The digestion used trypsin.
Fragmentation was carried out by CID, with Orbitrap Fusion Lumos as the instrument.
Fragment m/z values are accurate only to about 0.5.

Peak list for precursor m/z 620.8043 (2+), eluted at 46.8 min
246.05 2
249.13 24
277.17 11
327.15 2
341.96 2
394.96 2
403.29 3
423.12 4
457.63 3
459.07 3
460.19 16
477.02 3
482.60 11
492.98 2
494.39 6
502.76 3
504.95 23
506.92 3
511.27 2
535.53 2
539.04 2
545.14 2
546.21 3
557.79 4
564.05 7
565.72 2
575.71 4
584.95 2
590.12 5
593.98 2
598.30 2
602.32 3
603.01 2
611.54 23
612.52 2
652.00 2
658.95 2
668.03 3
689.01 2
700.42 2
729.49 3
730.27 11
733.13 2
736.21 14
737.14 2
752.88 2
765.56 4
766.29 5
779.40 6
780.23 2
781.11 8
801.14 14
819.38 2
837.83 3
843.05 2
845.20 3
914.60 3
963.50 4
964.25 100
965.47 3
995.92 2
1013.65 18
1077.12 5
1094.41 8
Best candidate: YIC(+125.05)IYGGAQK (very likely, 95%)
Molecular formula: C57H85N13O16S
Calculated mass: 1239.5958 Da
Explained intensity: 57%
Cleavages seen: 4 of 9
Residues the ladder does not order: Y1-I2, I4-Y5, G6-Q9
Peak assignments: 460.19: y5, 736.21: y7, 964.25: y8, 482.60: y8^2, 277.17: b2, 504.95: b3, 781.11: b5, 1094.41: b9, 249.13: a2, 477.02: a3, 590.12: a4, 611.54: parent-H2O^2, 737.14: y7 isotope